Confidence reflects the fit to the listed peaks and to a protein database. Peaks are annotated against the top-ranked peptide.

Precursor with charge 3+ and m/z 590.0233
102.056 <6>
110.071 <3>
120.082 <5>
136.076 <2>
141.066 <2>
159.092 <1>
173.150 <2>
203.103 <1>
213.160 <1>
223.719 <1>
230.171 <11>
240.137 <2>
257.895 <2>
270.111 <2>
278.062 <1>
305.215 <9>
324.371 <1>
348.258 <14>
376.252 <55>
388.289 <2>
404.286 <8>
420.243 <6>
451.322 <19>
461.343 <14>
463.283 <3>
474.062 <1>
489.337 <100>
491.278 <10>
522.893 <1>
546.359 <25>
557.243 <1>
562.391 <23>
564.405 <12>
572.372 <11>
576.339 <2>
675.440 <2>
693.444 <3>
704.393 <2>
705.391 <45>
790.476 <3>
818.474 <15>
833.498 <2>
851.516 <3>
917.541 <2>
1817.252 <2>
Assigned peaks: 705.391 [b(3)]; 451.322 [y(1)]; 818.474 [b(4)]; 564.405 [y(2)]; 305.215 [tag ion]; 404.286 [b(1)]; 102.056 [imm(E)]; 693.444 [y(3)]; 851.516 [y(5)]; 790.476 [a(4)]; 833.498 [y(5)-H2O]; 675.440 [y(3)-H2O]; 917.541 [b(5)]; 159.092 [imm(W)]
Best match: (+304.21)-VWDIVGTELK(+304.21)
Assignment confidence: confident
Modified residues: a TMTpro tag on the N-terminus and a TMTpro tag on K10; Molecular formula: C70[13C]14H136N14[15N]4O22; Error: +3.0 ppm; Cleavages seen: 7 of 9; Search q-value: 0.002; Protein: E3 ubiquitin-protein ligase TRAF7 (Traf7, Q922B6)

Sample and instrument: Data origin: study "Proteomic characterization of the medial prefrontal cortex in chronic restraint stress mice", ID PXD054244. Species of origin: Mus musculus. Digestion of the proteins employed trypsin. Measurements were performed with Orbitrap Fusion Lumos as the instrument.